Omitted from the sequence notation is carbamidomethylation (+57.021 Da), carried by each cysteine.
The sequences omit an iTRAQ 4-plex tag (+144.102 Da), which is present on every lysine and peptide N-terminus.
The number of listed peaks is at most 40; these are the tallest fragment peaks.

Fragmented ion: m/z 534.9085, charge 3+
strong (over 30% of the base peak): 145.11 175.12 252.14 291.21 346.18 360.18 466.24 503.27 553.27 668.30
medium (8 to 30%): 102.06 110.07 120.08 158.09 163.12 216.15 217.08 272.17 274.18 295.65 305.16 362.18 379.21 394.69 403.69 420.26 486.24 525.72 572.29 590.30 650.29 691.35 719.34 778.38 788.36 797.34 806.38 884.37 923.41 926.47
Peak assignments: 175.12 y1, 379.21 y3, 466.24 y4, 553.27 y5, 668.30 y6, 797.34 y7, 884.37 y8, 503.27 b3, 252.14 b3(2+), 590.30 b4, 295.65 b4(2+), 719.34 b5, 360.18 b5(2+), 806.38 b6, 403.69 b6(2+), 525.72 b8(2+), 158.09 y1-17, 305.16 y2-17, 362.18 y3-17, 650.29 y6-18, 486.24 b3-17, 572.29 b4-18, 788.36 b6-18, 394.69 b6-18(2+), 691.35 a5, 778.38 a6, 217.08 int. SE, 102.06 immonium E, 120.08 immonium F, 145.11 tag ion
Putative peptide: RSDSESEDSSGFR - 99%
PTMs: only the fixed ones
Chemical formula: C60[13C]3H99N20[15N]O28
Precursor error: -0.2 ppm
Intensity explained: 76%
Cleavages seen: 9 of 12
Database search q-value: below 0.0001
From protein: Cylicin-1 (Cylc1, A0A1B0GR13)
Species: Mus musculus
Measured neutral mass: 1601.704 Da
Order not fixed by the main ion series: R1-D3, G11-F12

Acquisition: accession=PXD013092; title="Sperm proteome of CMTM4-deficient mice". Sample origin: Mus musculus. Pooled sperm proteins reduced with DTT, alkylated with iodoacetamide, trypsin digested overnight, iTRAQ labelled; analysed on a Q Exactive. Sample details: material: sperm; itraq mix: Cmtm4 knockout and wild type. The digestion used trypsin. These spectra were measured on Q Exactive.